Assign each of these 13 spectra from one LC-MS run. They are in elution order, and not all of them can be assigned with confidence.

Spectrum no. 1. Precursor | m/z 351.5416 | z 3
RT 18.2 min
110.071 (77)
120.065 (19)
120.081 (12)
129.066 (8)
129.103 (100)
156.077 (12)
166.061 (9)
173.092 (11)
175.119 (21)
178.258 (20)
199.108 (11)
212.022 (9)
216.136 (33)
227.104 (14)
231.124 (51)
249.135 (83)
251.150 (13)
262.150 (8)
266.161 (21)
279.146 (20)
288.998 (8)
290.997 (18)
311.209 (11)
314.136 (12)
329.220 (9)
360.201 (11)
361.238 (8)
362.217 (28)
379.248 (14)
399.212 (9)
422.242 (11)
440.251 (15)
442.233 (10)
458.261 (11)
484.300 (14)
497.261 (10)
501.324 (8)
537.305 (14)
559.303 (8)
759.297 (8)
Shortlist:
#1 KHIPESKLT [high]
Mods: none
Chemical formula: C47H81N13O14
Share of listed intensity explained: 39%
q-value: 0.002
Observed mass: 1051.603 Da
Order not fixed by the main ion series: K1-H2, P4-S6, K7-L8
Peak assignments:
110.071 (77) [immonium H]
120.065 (19) [y1]
120.081 (12) [unknown]
129.066 (8) [unknown]
129.103 (100) [unknown]
156.077 (12) [unknown]
166.061 (9) [unknown]
173.092 (11) [unknown]
175.119 (21) [unknown]
178.258 (20) [unknown]
199.108 (11) [unknown]
212.022 (9) [unknown]
216.136 (33) [unknown]
227.104 (14) [unknown]
231.124 (51) [unknown]
249.135 (83) [b2-NH3]
251.150 (13) [unknown]
262.150 (8) [unknown]
266.161 (21) [b2]
279.146 (20) [unknown]
288.998 (8) [unknown]
290.997 (18) [unknown]
311.209 (11) [internal-SKL-H2O]
314.136 (12) [internal-PES]
329.220 (9) [internal-SKL]
360.201 (11) [unknown]
361.238 (8) [y3]
362.217 (28) [b3-NH3]
379.248 (14) [b3]
399.212 (9) [unknown]
422.242 (11) [unknown]
440.251 (15) [unknown]
442.233 (10) [internal-PESK]
458.261 (11) [internal-ESKL]
484.300 (14) [unknown]
497.261 (10) [unknown]
501.324 (8) [unknown]
537.305 (14) [unknown]
559.303 (8) [y5-H2O]
759.297 (8) [unknown]

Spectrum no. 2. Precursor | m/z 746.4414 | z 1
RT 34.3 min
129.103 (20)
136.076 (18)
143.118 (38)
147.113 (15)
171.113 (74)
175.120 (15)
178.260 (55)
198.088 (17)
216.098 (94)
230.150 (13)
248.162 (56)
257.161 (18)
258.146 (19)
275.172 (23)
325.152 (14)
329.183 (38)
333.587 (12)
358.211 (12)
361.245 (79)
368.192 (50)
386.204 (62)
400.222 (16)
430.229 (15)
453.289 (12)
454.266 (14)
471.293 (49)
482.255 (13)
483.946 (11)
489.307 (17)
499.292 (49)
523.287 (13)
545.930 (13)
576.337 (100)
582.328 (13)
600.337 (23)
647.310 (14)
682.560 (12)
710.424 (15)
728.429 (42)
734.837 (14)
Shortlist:
#1 AVSQLTK [high]
Mods: none
Chemical formula: C32H59N9O11
Share of listed intensity explained: 75%
Observed mass: 745.434 Da
Order not fixed by the main ion series: A1-V2
Peak assignments:
129.103 (20) [y1-H2O]
136.076 (18) [unknown]
143.118 (38) [a2]
147.113 (15) [y1]
171.113 (74) [b2]
175.120 (15) [unknown]
178.260 (55) [unknown]
198.088 (17) [internal-SQ-H2O]
216.098 (94) [internal-SQ]
230.150 (13) [a3]
248.162 (56) [y2]
257.161 (18) [unknown]
258.146 (19) [b3]
275.172 (23) [unknown]
325.152 (14) [unknown]
329.183 (38) [internal-SQL]
333.587 (12) [unknown]
358.211 (12) [a4]
361.245 (79) [y3]
368.192 (50) [b4-H2O]
386.204 (62) [b4]
400.222 (16) [unknown]
430.229 (15) [internal-SQLT]
453.289 (12) [unknown]
454.266 (14) [unknown]
471.293 (49) [y4-H2O]
482.255 (13) [unknown]
483.946 (11) [unknown]
489.307 (17) [y4]
499.292 (49) [b5]
523.287 (13) [unknown]
545.930 (13) [unknown]
576.337 (100) [y5]
582.328 (13) [b6-H2O]
600.337 (23) [b6]
647.310 (14) [unknown]
682.560 (12) [unknown]
710.424 (15) [unknown]
728.429 (42) [prec-H2O]
734.837 (14) [unknown]

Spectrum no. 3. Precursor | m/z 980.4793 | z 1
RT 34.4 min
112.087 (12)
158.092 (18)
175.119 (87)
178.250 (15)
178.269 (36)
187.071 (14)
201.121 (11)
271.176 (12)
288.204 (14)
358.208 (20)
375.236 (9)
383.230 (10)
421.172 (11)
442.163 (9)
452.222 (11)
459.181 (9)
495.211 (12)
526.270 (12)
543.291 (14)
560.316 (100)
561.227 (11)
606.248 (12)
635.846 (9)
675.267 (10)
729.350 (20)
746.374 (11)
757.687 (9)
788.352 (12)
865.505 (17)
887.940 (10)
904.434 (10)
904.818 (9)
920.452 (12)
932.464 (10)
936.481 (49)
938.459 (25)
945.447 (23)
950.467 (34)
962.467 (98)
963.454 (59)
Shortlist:
#1 FSGEGQSLR [very high]
Mods: none
Chemical formula: C41H65N13O15
Share of listed intensity explained: 53%
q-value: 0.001
Observed mass: 979.472 Da
Order not fixed by the main ion series: F1-S2, G3-E4, G5-Q6
Peak assignments:
112.087 (12) [immonium R-NH3]
158.092 (18) [unknown]
175.119 (87) [y1]
178.250 (15) [unknown]
178.269 (36) [unknown]
187.071 (14) [internal-GE]
201.121 (11) [unknown]
271.176 (12) [unknown]
288.204 (14) [y2]
358.208 (20) [unknown]
375.236 (9) [y3]
383.230 (10) [unknown]
421.172 (11) [b4]
442.163 (9) [unknown]
452.222 (11) [unknown]
459.181 (9) [unknown]
495.211 (12) [unknown]
526.270 (12) [unknown]
543.291 (14) [y5-NH3]
560.316 (100) [y5]
561.227 (11) [unknown]
606.248 (12) [b6]
635.846 (9) [unknown]
675.267 (10) [unknown]
729.350 (20) [y7-NH3]
746.374 (11) [y7]
757.687 (9) [unknown]
788.352 (12) [b8-H2O]
865.505 (17) [unknown]
887.940 (10) [unknown]
904.434 (10) [unknown]
904.818 (9) [unknown]
920.452 (12) [unknown]
932.464 (10) [unknown]
936.481 (49) [unknown]
938.459 (25) [unknown]
945.447 (23) [unknown]
950.467 (34) [unknown]
962.467 (98) [prec-H2O]
963.454 (59) [prec-NH3]

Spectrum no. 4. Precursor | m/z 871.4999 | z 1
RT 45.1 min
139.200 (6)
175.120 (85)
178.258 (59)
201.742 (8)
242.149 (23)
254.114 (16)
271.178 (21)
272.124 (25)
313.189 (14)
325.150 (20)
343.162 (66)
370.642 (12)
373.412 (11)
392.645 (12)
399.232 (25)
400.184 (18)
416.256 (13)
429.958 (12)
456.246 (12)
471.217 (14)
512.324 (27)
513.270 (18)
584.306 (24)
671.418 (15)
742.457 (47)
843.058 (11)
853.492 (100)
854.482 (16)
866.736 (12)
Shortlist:
#1 EAAAIGALR [very high]
Mods: none
Chemical formula: C37H66N12O12
Share of listed intensity explained: 72%
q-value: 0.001
Observed mass: 870.493 Da
Order not fixed by the main ion series: none
Peak assignments:
139.200 (6) [unknown]
175.120 (85) [y1]
178.258 (59) [unknown]
201.742 (8) [unknown]
242.149 (23) [internal-AIG]
254.114 (16) [unknown]
271.178 (21) [unknown]
272.124 (25) [b3]
313.189 (14) [internal-AAIG]
325.150 (20) [b4-H2O]
343.162 (66) [b4]
370.642 (12) [unknown]
373.412 (11) [unknown]
392.645 (12) [unknown]
399.232 (25) [y4-NH3]
400.184 (18) [unknown]
416.256 (13) [y4]
429.958 (12) [unknown]
456.246 (12) [b5]
471.217 (14) [unknown]
512.324 (27) [y5-NH3]
513.270 (18) [b6]
584.306 (24) [b7]
671.418 (15) [y7]
742.457 (47) [y8]
843.058 (11) [unknown]
853.492 (100) [prec-H2O]
854.482 (16) [prec-NH3]
866.736 (12) [unknown]

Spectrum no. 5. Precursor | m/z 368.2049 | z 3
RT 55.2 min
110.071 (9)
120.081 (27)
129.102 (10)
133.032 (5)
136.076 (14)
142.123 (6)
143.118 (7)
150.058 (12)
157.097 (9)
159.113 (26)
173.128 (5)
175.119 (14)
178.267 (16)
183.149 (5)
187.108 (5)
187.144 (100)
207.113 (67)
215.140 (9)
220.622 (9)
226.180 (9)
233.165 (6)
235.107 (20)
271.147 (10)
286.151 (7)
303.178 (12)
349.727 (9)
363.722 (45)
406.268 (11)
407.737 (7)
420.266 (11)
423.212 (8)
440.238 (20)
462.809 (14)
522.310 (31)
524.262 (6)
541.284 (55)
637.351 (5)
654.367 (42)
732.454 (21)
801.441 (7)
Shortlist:
#1 TLSFLTHQR [very high]
Mods: none
Chemical formula: C49H79N15O14
Share of listed intensity explained: 60%
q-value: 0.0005
Observed mass: 1101.593 Da
Order not fixed by the main ion series: T1-L2
Peak assignments:
110.071 (9) [immonium H]
120.081 (27) [immonium F]
129.102 (10) [unknown]
133.032 (5) [unknown]
136.076 (14) [unknown]
142.123 (6) [unknown]
143.118 (7) [unknown]
150.058 (12) [unknown]
157.097 (9) [unknown]
159.113 (26) [unknown]
173.128 (5) [unknown]
175.119 (14) [y1]
178.267 (16) [unknown]
183.149 (5) [unknown]
187.108 (5) [unknown]
187.144 (100) [a2]
207.113 (67) [internal-SF-CO]
215.140 (9) [b2]
220.622 (9) [y3²⁺]
226.180 (9) [unknown]
233.165 (6) [unknown]
235.107 (20) [internal-SF]
271.147 (10) [y4²⁺]
286.151 (7) [y2-NH3]
303.178 (12) [y2]
349.727 (9) [unknown]
363.722 (45) [unknown]
406.268 (11) [unknown]
407.737 (7) [unknown]
420.266 (11) [unknown]
423.212 (8) [y3-NH3]
440.238 (20) [y3]
462.809 (14) [unknown]
522.310 (31) [unknown]
524.262 (6) [y4-NH3]
541.284 (55) [y4]
637.351 (5) [y5-NH3]
654.367 (42) [y5]
732.454 (21) [unknown]
801.441 (7) [y6]

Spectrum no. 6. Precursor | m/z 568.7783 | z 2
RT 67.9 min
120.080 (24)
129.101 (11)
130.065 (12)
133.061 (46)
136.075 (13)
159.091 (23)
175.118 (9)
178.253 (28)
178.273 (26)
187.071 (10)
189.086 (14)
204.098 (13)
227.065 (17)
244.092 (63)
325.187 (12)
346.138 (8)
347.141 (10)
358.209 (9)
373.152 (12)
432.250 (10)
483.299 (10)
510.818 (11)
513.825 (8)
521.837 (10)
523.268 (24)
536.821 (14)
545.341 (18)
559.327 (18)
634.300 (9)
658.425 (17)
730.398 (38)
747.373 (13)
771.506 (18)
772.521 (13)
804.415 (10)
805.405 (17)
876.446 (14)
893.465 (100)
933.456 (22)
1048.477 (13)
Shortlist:
#1 DQYARIWNA [very high]
Mods: none
Chemical formula: C51H73N15O15
Share of listed intensity explained: 43%
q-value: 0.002
Observed mass: 1135.542 Da
Order not fixed by the main ion series: D1-Q2, A4-R5, N8-A9
Peak assignments:
120.080 (24) [unknown]
129.101 (11) [unknown]
130.065 (12) [unknown]
133.061 (46) [unknown]
136.075 (13) [immonium Y]
159.091 (23) [immonium W]
175.118 (9) [unknown]
178.253 (28) [unknown]
178.273 (26) [unknown]
187.071 (10) [y2-NH3]
189.086 (14) [unknown]
204.098 (13) [y2]
227.065 (17) [b2-NH3]
244.092 (63) [b2]
325.187 (12) [unknown]
346.138 (8) [unknown]
347.141 (10) [unknown]
358.209 (9) [unknown]
373.152 (12) [y3-NH3]
432.250 (10) [unknown]
483.299 (10) [unknown]
510.818 (11) [unknown]
513.825 (8) [unknown]
521.837 (10) [unknown]
523.268 (24) [unknown]
536.821 (14) [unknown]
545.341 (18) [unknown]
559.327 (18) [unknown]
634.300 (9) [b5]
658.425 (17) [unknown]
730.398 (38) [y6]
747.373 (13) [b6]
771.506 (18) [unknown]
772.521 (13) [unknown]
804.415 (10) [unknown]
805.405 (17) [unknown]
876.446 (14) [unknown]
893.465 (100) [y7]
933.456 (22) [b7]
1048.477 (13) [unknown]

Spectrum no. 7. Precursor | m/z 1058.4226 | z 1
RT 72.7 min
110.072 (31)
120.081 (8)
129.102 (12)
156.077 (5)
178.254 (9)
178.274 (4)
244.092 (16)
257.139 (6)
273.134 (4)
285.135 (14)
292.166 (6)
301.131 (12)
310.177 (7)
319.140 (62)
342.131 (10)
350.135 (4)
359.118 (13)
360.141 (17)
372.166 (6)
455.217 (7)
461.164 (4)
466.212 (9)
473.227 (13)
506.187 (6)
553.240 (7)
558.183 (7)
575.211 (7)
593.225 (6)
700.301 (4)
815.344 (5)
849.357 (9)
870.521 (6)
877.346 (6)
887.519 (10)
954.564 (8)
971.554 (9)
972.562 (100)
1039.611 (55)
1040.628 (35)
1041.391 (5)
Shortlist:
#1 NEDFSFHY [very high]
Mods: none
Chemical formula: C49H59N11O16
Share of listed intensity explained: 37%
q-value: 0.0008
Observed mass: 1057.415 Da
Order not fixed by the main ion series: N1-E2
Peak assignments:
110.072 (31) [immonium H]
120.081 (8) [immonium F]
129.102 (12) [unknown]
156.077 (5) [unknown]
178.254 (9) [unknown]
178.274 (4) [unknown]
244.092 (16) [b2]
257.139 (6) [unknown]
273.134 (4) [unknown]
285.135 (14) [unknown]
292.166 (6) [unknown]
301.131 (12) [y2-H2O]
310.177 (7) [unknown]
319.140 (62) [y2]
342.131 (10) [unknown]
350.135 (4) [internal-DFS]
359.118 (13) [b3]
360.141 (17) [unknown]
372.166 (6) [internal-SFH]
455.217 (7) [unknown]
461.164 (4) [unknown]
466.212 (9) [y3]
473.227 (13) [unknown]
506.187 (6) [b4]
553.240 (7) [y4]
558.183 (7) [unknown]
575.211 (7) [b5-H2O]
593.225 (6) [b5]
700.301 (4) [y5]
815.344 (5) [unknown]
849.357 (9) [a7]
870.521 (6) [unknown]
877.346 (6) [b7]
887.519 (10) [unknown]
954.564 (8) [unknown]
971.554 (9) [unknown]
972.562 (100) [unknown]
1039.611 (55) [unknown]
1040.628 (35) [unknown]
1041.391 (5) [prec-NH3]

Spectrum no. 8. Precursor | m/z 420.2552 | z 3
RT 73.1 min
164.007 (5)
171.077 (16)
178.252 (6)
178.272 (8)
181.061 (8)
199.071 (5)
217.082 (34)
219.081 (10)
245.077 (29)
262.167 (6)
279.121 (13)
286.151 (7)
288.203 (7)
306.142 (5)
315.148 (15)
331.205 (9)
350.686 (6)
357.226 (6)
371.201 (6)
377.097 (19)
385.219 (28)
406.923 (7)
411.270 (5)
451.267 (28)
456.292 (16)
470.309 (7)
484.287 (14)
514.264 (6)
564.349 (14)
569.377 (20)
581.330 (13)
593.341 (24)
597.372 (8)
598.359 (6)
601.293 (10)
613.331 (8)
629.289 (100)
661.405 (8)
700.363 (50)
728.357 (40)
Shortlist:
#1 KLIENPLLRY [high]
Mods: none
Chemical formula: C59H99N15O15
Share of listed intensity explained: 12%
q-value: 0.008
Observed mass: 1257.744 Da
Order not fixed by the main ion series: K1-N5, L8-Y10
Peak assignments:
164.007 (5) [unknown]
171.077 (16) [unknown]
178.252 (6) [unknown]
178.272 (8) [unknown]
181.061 (8) [unknown]
199.071 (5) [unknown]
217.082 (34) [unknown]
219.081 (10) [unknown]
245.077 (29) [unknown]
262.167 (6) [unknown]
279.121 (13) [unknown]
286.151 (7) [unknown]
288.203 (7) [unknown]
306.142 (5) [unknown]
315.148 (15) [unknown]
331.205 (9) [y5²⁺]
350.686 (6) [unknown]
357.226 (6) [unknown]
371.201 (6) [unknown]
377.097 (19) [unknown]
385.219 (28) [unknown]
406.923 (7) [unknown]
411.270 (5) [unknown]
451.267 (28) [y3]
456.292 (16) [unknown]
470.309 (7) [unknown]
484.287 (14) [unknown]
514.264 (6) [unknown]
564.349 (14) [y4]
569.377 (20) [unknown]
581.330 (13) [b5-NH3]
593.341 (24) [unknown]
597.372 (8) [unknown]
598.359 (6) [b5]
601.293 (10) [unknown]
613.331 (8) [unknown]
629.289 (100) [unknown]
661.405 (8) [y5]
700.363 (50) [unknown]
728.357 (40) [unknown]

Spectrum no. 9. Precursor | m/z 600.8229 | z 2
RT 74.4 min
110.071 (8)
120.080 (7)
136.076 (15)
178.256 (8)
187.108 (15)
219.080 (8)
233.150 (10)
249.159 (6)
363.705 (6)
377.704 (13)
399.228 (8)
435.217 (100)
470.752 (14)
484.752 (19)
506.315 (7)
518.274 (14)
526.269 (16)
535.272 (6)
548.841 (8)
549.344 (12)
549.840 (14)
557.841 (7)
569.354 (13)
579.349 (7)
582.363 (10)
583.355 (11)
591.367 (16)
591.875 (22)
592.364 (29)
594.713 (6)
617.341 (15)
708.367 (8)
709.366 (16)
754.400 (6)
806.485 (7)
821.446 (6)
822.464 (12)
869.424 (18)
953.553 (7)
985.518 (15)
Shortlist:
#1 VRFDVHDVTL [very high]
Mods: none
Chemical formula: C54H85N15O16
Share of listed intensity explained: 43%
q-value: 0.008
Observed mass: 1199.631 Da
Order not fixed by the main ion series: V1-D4
Peak assignments:
110.071 (8) [immonium H]
120.080 (7) [immonium F]
136.076 (15) [unknown]
178.256 (8) [unknown]
187.108 (15) [unknown]
219.080 (8) [unknown]
233.150 (10) [y2]
249.159 (6) [unknown]
363.705 (6) [unknown]
377.704 (13) [b6²⁺]
399.228 (8) [unknown]
435.217 (100) [b7²⁺]
470.752 (14) [unknown]
484.752 (19) [b8²⁺]
506.315 (7) [unknown]
518.274 (14) [b4]
526.269 (16) [b9-H2O²⁺]
535.272 (6) [b9²⁺]
548.841 (8) [unknown]
549.344 (12) [unknown]
549.840 (14) [unknown]
557.841 (7) [unknown]
569.354 (13) [unknown]
579.349 (7) [unknown]
582.363 (10) [unknown]
583.355 (11) [unknown]
591.367 (16) [unknown]
591.875 (22) [unknown]
592.364 (29) [unknown]
594.713 (6) [unknown]
617.341 (15) [b5]
708.367 (8) [unknown]
709.366 (16) [unknown]
754.400 (6) [b6]
806.485 (7) [unknown]
821.446 (6) [unknown]
822.464 (12) [unknown]
869.424 (18) [b7]
953.553 (7) [unknown]
985.518 (15) [unknown]

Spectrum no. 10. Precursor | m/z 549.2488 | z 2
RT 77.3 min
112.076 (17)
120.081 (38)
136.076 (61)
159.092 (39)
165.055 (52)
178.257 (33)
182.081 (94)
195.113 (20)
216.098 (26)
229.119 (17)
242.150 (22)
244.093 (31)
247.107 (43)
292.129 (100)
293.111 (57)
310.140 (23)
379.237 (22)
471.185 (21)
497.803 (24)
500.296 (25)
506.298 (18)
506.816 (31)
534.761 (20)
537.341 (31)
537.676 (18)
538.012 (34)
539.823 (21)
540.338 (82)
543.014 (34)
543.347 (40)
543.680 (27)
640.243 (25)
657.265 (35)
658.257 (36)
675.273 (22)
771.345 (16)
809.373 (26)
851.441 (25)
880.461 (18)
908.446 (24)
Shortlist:
#1 NESGTWIQY [very high]
Mods: none
Chemical formula: C49H68N12O17
Share of listed intensity explained: 42%
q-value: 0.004
Observed mass: 1096.483 Da
Order not fixed by the main ion series: N1-E2, S3-W6
Peak assignments:
112.076 (17) [unknown]
120.081 (38) [unknown]
136.076 (61) [immonium Y]
159.092 (39) [immonium W]
165.055 (52) [unknown]
178.257 (33) [unknown]
182.081 (94) [y1]
195.113 (20) [unknown]
216.098 (26) [a2]
229.119 (17) [unknown]
242.150 (22) [unknown]
244.093 (31) [b2]
247.107 (43) [unknown]
292.129 (100) [y2-H2O]
293.111 (57) [y2-NH3]
310.140 (23) [y2]
379.237 (22) [unknown]
471.185 (21) [b5-H2O]
497.803 (24) [unknown]
500.296 (25) [unknown]
506.298 (18) [unknown]
506.816 (31) [unknown]
534.761 (20) [unknown]
537.341 (31) [unknown]
537.676 (18) [unknown]
538.012 (34) [unknown]
539.823 (21) [unknown]
540.338 (82) [unknown]
543.014 (34) [unknown]
543.347 (40) [unknown]
543.680 (27) [unknown]
640.243 (25) [unknown]
657.265 (35) [b6-H2O]
658.257 (36) [b6-NH3]
675.273 (22) [b6]
771.345 (16) [b7-NH3]
809.373 (26) [unknown]
851.441 (25) [unknown]
880.461 (18) [unknown]
908.446 (24) [unknown]

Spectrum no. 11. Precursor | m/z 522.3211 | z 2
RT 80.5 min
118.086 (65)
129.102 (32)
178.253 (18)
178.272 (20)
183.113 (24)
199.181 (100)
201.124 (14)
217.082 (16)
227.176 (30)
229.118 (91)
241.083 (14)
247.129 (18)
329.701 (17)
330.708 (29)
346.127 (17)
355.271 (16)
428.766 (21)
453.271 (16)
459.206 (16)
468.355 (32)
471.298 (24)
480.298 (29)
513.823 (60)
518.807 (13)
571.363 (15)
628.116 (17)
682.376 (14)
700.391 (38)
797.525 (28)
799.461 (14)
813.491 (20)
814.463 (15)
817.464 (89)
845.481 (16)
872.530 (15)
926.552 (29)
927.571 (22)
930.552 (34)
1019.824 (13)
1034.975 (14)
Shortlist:
#1 ILKLLSEEV [very high]
Mods: none
Chemical formula: C48H86N10O15
Share of listed intensity explained: 54%
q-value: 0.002
Observed mass: 1042.628 Da
Order not fixed by the main ion series: L5-E7
Peak assignments:
118.086 (65) [y1]
129.102 (32) [unknown]
178.253 (18) [unknown]
178.272 (20) [unknown]
183.113 (24) [internal-LS-H2O]
199.181 (100) [a2]
201.124 (14) [internal-LS]
217.082 (16) [internal-SE]
227.176 (30) [b2]
229.118 (91) [y2-H2O]
241.083 (14) [unknown]
247.129 (18) [y2]
329.701 (17) [unknown]
330.708 (29) [unknown]
346.127 (17) [internal-SEE]
355.271 (16) [b3]
428.766 (21) [unknown]
453.271 (16) [unknown]
459.206 (16) [internal-LSEE]
468.355 (32) [b4]
471.298 (24) [unknown]
480.298 (29) [unknown]
513.823 (60) [unknown]
518.807 (13) [unknown]
571.363 (15) [unknown]
628.116 (17) [unknown]
682.376 (14) [unknown]
700.391 (38) [unknown]
797.525 (28) [unknown]
799.461 (14) [y7-H2O]
813.491 (20) [unknown]
814.463 (15) [unknown]
817.464 (89) [y7]
845.481 (16) [unknown]
872.530 (15) [unknown]
926.552 (29) [b8]
927.571 (22) [unknown]
930.552 (34) [y8]
1019.824 (13) [unknown]
1034.975 (14) [unknown]

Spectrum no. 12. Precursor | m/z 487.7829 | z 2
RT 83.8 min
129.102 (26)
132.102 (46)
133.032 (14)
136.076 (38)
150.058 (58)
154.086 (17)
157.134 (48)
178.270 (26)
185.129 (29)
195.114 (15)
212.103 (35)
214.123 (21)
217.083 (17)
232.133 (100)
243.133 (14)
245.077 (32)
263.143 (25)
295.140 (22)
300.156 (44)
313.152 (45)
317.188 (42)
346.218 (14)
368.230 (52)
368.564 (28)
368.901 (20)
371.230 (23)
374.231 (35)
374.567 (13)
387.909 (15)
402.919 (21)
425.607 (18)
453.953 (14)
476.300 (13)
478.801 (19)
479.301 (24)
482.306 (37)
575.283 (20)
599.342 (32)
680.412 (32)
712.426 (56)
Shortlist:
#1 KELEVLLM [moderate]
#2 KIEVIEIM [very low]
More than one peptide fits the precursor and some of the fragments.
Observed mass: 973.551 Da
Peak assignments, taking the likeliest candidate:
129.102 (26) [unknown]
132.102 (46) [unknown]
133.032 (14) [unknown]
136.076 (38) [unknown]
150.058 (58) [y1]
154.086 (17) [unknown]
157.134 (48) [unknown]
178.270 (26) [unknown]
185.129 (29) [unknown]
195.114 (15) [unknown]
212.103 (35) [unknown]
214.123 (21) [unknown]
217.083 (17) [unknown]
232.133 (100) [unknown]
243.133 (14) [unknown]
245.077 (32) [unknown]
263.143 (25) [y2]
295.140 (22) [unknown]
300.156 (44) [unknown]
313.152 (45) [unknown]
317.188 (42) [unknown]
346.218 (14) [unknown]
368.230 (52) [unknown]
368.564 (28) [unknown]
368.901 (20) [unknown]
371.230 (23) [b3]
374.231 (35) [unknown]
374.567 (13) [unknown]
387.909 (15) [unknown]
402.919 (21) [unknown]
425.607 (18) [unknown]
453.953 (14) [unknown]
476.300 (13) [unknown]
478.801 (19) [unknown]
479.301 (24) [unknown]
482.306 (37) [unknown]
575.283 (20) [unknown]
599.342 (32) [b5]
680.412 (32) [unknown]
712.426 (56) [b6]

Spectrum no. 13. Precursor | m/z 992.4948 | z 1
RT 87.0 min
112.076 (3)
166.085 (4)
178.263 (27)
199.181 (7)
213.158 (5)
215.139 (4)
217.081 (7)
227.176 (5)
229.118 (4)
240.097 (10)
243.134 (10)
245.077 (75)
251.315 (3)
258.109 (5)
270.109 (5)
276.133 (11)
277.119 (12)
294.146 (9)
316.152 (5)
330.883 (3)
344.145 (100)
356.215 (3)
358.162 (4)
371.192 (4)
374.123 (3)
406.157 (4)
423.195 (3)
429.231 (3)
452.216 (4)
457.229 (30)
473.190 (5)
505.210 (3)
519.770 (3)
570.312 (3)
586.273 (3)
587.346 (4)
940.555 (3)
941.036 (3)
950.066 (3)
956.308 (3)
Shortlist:
#1 DEVIIEQF [high]
#2 VEDILQEF [very low]
More than one peptide fits the precursor and some of the fragments.
Mods: none
Chemical formula: C45H69N9O16
Share of listed intensity explained: 74%
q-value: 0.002
Observed mass: 991.488 Da
Order not fixed by the main ion series: D1-E2
Peak assignments, taking the likeliest candidate:
112.076 (3) [unknown]
166.085 (4) [y1]
178.263 (27) [unknown]
199.181 (7) [internal-II-CO]
213.158 (5) [internal-VI]
215.139 (4) [internal-IE-CO]
217.081 (7) [a2]
227.176 (5) [internal-II]
229.118 (4) [internal-EV]
240.097 (10) [internal-EQ-H2O]
243.134 (10) [internal-IE]
245.077 (75) [b2]
251.315 (3) [unknown]
258.109 (5) [internal-EQ]
270.109 (5) [unknown]
276.133 (11) [y2-H2O]
277.119 (12) [unknown]
294.146 (9) [y2]
316.152 (5) [a3]
330.883 (3) [unknown]
344.145 (100) [b3]
356.215 (3) [unknown]
358.162 (4) [unknown]
371.192 (4) [internal-IEQ]
374.123 (3) [unknown]
406.157 (4) [unknown]
423.195 (3) [y3]
429.231 (3) [unknown]
452.216 (4) [unknown]
457.229 (30) [b4]
473.190 (5) [unknown]
505.210 (3) [unknown]
519.770 (3) [unknown]
570.312 (3) [b5]
586.273 (3) [unknown]
587.346 (4) [unknown]
940.555 (3) [unknown]
941.036 (3) [unknown]
950.066 (3) [unknown]
956.308 (3) [unknown]

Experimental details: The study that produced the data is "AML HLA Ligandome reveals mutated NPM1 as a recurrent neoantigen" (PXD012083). The origin of the sample is Homo sapiens. Experimental condition: clinical group: acute myeloid leukemia; extract: HLA-bound peptides (immunoprecipitation). The spectra come from peptides that were not subjected to protease digestion. Fragmentation used: HCD.